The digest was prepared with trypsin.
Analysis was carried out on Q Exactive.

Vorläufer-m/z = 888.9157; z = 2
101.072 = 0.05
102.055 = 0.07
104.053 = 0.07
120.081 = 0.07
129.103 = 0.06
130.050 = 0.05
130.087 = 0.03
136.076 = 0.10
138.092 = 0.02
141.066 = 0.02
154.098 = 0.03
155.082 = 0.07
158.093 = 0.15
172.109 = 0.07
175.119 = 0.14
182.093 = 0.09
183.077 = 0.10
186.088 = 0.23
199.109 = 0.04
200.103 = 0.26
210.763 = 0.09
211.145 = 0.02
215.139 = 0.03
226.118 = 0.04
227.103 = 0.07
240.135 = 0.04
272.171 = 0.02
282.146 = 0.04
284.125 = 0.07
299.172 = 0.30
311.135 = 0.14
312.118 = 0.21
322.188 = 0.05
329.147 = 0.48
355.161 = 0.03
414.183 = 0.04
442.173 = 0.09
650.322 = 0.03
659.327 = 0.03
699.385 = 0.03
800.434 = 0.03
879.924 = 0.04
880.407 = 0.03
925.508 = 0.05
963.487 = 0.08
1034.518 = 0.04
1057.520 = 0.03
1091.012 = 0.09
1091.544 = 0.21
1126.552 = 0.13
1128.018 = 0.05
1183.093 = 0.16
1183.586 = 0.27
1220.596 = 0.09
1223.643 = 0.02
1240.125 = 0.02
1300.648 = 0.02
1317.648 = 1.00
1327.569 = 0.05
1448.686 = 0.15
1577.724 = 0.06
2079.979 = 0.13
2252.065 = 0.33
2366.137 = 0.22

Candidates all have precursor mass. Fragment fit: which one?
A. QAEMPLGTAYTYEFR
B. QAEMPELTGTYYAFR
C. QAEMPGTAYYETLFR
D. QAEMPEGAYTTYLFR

Choose D, QAEMPEGAYTTYLFR. For the b and y ions, the match counts are 9 for A, 10 for B, 9 for C and 14 for D.

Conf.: 0.99
Fragment ions:
mz,ion
175.119,y1
322.188,y2
699.385,y5
800.434,y6
963.487,y7
1034.518,y8
1091.544,y9
1220.596,y10
1317.648,y11
659.327,y11^2
1448.686,y12
1577.724,y13
200.103,b2
329.147,b3
158.093,y1-17
650.322,y11-18^2
182.093,b2-18
183.077,b2-17
311.135,b3-18
312.118,b3-17
442.173,b4-18
101.072,a1
172.109,a2
879.924,p-18^2
880.407,p-17^2
199.109,int(PE-28)
227.103,int(PE)
284.125,int(PEG)
355.161,int(PEGA)
102.055,imm. E
104.053,imm. M
120.081,imm. F
136.076,imm. Y